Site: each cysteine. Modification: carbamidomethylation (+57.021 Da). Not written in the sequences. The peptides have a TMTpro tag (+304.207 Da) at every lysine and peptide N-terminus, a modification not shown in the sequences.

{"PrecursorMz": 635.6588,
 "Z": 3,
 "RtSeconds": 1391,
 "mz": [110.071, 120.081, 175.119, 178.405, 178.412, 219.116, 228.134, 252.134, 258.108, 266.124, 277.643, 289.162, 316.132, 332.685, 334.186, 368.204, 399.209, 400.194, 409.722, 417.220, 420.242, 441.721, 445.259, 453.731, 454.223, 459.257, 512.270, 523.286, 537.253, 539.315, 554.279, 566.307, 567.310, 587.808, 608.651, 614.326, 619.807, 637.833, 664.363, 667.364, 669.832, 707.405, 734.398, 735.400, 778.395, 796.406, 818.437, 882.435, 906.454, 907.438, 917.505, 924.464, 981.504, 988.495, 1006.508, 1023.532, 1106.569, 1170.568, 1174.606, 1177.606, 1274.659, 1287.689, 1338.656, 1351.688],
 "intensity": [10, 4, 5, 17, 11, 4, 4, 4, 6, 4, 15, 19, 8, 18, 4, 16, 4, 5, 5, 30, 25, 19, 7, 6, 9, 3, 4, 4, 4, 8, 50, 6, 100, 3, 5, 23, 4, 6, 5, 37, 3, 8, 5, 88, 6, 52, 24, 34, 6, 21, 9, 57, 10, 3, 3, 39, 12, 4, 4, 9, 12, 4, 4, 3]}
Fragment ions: 175.119 [y1 +R]; 289.162 [y3 +GG]; 417.220 [y4 +Q]; 554.279 [y5 +H]; 277.643 [y5^2+]; 667.364 [y6 +L]; 334.186 [y6^2+]; 796.406 [y7 +E]; 924.464 [y8 +Q]; 1023.532 [y9 +V]; 512.270 [y9^2+]; 1170.568 [y10 +M[+15.9949]]; 1338.656 [y12 +PA]; 669.832 [y12^2+]; 420.242 [b1 +D]; 567.310 [b2 +F]; 664.363 [b3 +P]; 735.400 [b4 +A]; 882.435 [b5 +M[+15.9949]]; 981.504 [b6 +V]; 1351.688 [b9 +QEL]; 399.209 [y4-H2O]; 400.194 [y4-NH3]; 537.253 [y5-NH3]; 778.395 [y7-H2O]; 906.454 [y8-H2O]; 907.438 [y8-NH3]; 453.731 [y8-H2O^2+]; 454.223 [y8-NH3^2+]; 1006.508 [y9-NH3]; 1106.569 [y10-CH4SO]; 1177.606 [y11-CH4SO]; 1274.659 [y12-CH4SO]; 637.833 [y12-CH4SO^2+]; 818.437 [b5-CH4SO]; 917.505 [b6-CH4SO]; 1174.606 [b8-CH4SO]; 1287.689 [b9-CH4SO]; 539.315 [a2]; 707.405 [a4]; 614.326 [precursor-CH4SO^3+]; 228.134 [int VQ]; 258.108 [int QE]; 266.124 [int HQ]; 316.132 [int PAM[+15.9949]]; 110.071 [Imm-H]; 120.081 [Imm-F]
Top hit: DFPAM[+15.9949]VQELHQGGR (0.99)
Modifications: oxidation on M5
Formula: C76[13C]7H130N22[15N]2O25S
Calculated monoisotopic mass: 1903.9535 Da
Precursor error: +0.6 ppm
Explained intensity: 86%
Bonds covered: 12 of 13
Protein match: Lysosomal alpha-glucosidase (GAA, P10253)
Organism: Homo sapiens
Precursor neutral mass: 1903.955 Da

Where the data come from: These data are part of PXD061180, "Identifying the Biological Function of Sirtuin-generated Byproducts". The sample comes from Homo sapiens. Conditions of this sample: strain: HCT116; material: cell lysate; extract: soluble fraction after 48-58 °C heat gradient; multiplexed treatments: water control, O-acetyl-ADP-ribose, ADP-ribose, nicotinamide, NAD, AMP (1 mM each). For digestion, trypsin was used. Instrument used: Orbitrap Fusion Lumos. Fragmentation used: HCD.